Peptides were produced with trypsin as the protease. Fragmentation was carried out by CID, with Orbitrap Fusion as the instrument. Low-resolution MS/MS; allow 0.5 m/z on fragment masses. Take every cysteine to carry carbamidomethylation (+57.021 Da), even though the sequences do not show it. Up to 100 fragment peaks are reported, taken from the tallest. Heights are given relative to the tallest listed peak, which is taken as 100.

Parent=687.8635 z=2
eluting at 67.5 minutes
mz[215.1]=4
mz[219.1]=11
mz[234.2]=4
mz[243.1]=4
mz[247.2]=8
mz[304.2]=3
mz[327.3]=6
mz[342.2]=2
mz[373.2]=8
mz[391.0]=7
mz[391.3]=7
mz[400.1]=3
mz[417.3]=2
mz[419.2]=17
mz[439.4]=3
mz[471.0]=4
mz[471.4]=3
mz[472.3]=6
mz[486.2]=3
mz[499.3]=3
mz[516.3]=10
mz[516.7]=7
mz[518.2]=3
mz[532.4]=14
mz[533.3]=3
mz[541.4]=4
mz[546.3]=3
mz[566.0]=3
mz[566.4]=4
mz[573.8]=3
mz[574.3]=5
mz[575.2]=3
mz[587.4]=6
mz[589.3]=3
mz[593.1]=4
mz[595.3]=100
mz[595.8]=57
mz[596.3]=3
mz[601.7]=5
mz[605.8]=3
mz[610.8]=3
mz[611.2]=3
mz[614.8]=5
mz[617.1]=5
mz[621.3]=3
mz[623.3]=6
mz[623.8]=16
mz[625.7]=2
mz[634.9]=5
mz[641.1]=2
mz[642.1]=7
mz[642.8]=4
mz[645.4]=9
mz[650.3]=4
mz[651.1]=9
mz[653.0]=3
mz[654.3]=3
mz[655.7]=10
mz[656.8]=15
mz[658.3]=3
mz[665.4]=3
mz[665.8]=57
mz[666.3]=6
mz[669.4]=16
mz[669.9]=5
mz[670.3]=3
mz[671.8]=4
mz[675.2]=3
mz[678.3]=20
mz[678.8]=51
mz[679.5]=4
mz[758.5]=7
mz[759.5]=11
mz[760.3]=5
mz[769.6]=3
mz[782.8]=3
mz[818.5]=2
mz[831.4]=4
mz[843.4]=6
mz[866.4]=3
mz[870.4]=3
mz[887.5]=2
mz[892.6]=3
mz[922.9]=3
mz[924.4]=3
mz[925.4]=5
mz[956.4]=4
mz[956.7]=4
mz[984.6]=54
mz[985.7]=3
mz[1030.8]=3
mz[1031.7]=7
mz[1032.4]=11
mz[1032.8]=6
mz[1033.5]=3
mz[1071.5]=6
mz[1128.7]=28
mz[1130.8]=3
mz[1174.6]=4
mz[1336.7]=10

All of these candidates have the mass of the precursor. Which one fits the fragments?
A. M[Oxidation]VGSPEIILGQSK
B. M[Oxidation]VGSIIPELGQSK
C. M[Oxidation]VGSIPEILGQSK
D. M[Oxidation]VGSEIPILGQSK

Pick A, M[Oxidation]VGSPEIILGQSK. Ion types: b and y; matched: 16 for A, 14 for B, 14 for C and 13 for D.

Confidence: 99%
Identified fragments:
- a2, 219.1
- y2, 234.2
- b2, 247.2
- b3, 304.2
- b4-H2O, 373.2
- b4, 391.3
- y4, 419.2
- y5, 532.4
- y5 13C, 533.3
- a6, 589.3
- y6, 645.4
- p-H2O^2, 678.8
- y7, 758.5
- b8, 843.4
- y8, 887.5
- y9, 984.6
- y9 13C, 985.7
- y10, 1071.5
- y11, 1128.7